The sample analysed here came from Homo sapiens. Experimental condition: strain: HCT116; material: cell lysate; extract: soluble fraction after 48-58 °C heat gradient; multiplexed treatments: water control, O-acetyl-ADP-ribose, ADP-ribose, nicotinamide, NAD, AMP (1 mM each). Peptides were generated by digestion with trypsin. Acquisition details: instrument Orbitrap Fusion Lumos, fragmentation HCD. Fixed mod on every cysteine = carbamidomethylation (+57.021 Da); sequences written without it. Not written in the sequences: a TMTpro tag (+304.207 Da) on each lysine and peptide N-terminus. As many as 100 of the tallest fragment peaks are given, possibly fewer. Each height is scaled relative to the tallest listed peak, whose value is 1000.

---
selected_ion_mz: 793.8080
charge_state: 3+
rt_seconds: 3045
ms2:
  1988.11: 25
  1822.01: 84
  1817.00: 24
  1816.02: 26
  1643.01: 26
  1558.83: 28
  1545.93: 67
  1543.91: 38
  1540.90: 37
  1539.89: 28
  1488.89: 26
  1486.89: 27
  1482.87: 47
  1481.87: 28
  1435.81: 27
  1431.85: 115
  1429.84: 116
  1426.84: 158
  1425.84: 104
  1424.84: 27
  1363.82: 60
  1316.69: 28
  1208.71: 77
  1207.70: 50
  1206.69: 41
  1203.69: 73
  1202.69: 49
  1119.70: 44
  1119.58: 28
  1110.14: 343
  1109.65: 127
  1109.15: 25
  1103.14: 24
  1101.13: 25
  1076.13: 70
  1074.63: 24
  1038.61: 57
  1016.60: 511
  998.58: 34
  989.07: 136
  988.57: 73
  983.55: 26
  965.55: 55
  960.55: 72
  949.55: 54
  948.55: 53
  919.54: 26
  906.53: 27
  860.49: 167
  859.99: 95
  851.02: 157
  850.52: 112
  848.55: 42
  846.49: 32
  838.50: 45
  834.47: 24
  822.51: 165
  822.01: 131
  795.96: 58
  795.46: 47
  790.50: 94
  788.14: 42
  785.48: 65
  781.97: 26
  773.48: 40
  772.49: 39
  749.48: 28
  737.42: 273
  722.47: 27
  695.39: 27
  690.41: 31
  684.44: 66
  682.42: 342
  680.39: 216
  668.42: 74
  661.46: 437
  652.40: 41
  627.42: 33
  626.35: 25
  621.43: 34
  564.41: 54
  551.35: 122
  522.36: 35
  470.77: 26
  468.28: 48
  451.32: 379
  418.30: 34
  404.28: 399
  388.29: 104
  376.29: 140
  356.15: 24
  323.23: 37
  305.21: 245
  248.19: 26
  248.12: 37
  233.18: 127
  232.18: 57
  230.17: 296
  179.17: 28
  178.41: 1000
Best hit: VFEGPPKPEEPLK, 99%
Modified residues: only the fixed ones; Molecular formula: C93[13C]21H182N18[15N]6O29; Calculated mass: 2378.4031 Da; Mass error: -0.4 ppm; Share of listed intensity explained: 51%; Bonds covered: 11 of 12; Neutral mass: 2378.402 Da; Stretches of unproven order: P6-K7
Peaks accounted for:
m/z 305.21: tag ion
m/z 356.15: internal PEE
m/z 376.29: a1
m/z 404.28: b1
m/z 451.32: y1
m/z 551.35: b2
m/z 564.41: y2
m/z 627.42: internal PPK
m/z 652.40: a3
m/z 661.46: y3
m/z 680.39: b3
m/z 682.42: b7 2+
m/z 684.44: internal GPPK
m/z 737.42: b4
m/z 772.49: y4-H2O
m/z 773.48: y8 2+
m/z 788.14: p-NH3 3+
m/z 790.50: y4
m/z 795.46: b9 2+
m/z 795.96: b9 2+ isotope
m/z 822.01: y9 2+
m/z 822.51: y9 2+ isotope
m/z 834.47: b5
m/z 850.52: y10 2+
m/z 851.02: y10 2+ isotope
m/z 859.99: b10 2+
m/z 860.49: b10 2+ isotope
m/z 906.53: y11-NH3 2+
m/z 919.54: y5
m/z 988.57: y12 2+
m/z 989.07: y12 2+ isotope
m/z 998.58: y6-H2O
m/z 1016.60: y6
m/z 1363.82: b7
m/z 1643.01: y9
m/z 1816.02: b11